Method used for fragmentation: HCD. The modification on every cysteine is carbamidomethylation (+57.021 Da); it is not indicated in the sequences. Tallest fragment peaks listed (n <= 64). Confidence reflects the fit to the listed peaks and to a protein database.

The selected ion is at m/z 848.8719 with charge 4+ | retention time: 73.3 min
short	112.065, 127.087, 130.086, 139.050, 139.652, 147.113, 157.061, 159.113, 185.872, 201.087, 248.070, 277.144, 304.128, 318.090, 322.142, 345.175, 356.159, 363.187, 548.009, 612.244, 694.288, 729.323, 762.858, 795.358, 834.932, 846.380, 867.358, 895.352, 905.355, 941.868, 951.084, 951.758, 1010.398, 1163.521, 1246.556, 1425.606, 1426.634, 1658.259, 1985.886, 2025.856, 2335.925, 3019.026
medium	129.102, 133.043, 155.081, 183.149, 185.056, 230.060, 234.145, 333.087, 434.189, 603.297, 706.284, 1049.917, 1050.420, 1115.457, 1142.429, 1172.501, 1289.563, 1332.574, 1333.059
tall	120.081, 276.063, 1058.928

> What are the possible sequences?
CDGPLSVSSFILPHRPDNEESCNSSEDESK
Assignment confidence: firm

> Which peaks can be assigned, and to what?
  120.08 Imm-F
  127.09 int GP-CO
  129.10 y1-H2O+
  130.09 y1-NH3+
  133.04 a1+
  147.11 y1+
  155.08 int GP
  234.15 y2+
  248.07 a2+
  276.06 b2+
  304.13 y5++
  333.09 b3+
  345.18 y3-H2O+
  363.19 y3+
  603.30 int PHRPD
  612.24 b6-H2O+
  694.29 y6+
  706.28 y18+++
  729.32 b7+
  895.35 y8+
  941.87 y16++
  1010.40 y17++
  1049.92 y18-H2O++
  1050.42 y18-NH3++
  1058.93 y18++
  1115.46 y19++
  1142.43 y10+
  1163.52 b11+
  1332.57 y23++
  1425.61 y25++

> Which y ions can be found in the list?
y1, y2, y3, y5, y6, y8, y10, y16, y17, y18, y19, y23 and y25.

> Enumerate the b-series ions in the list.
b2, b3, b7 and b11.

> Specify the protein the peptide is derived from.
Autotaxin (ENPP2, Q13822), residues 785 to 814.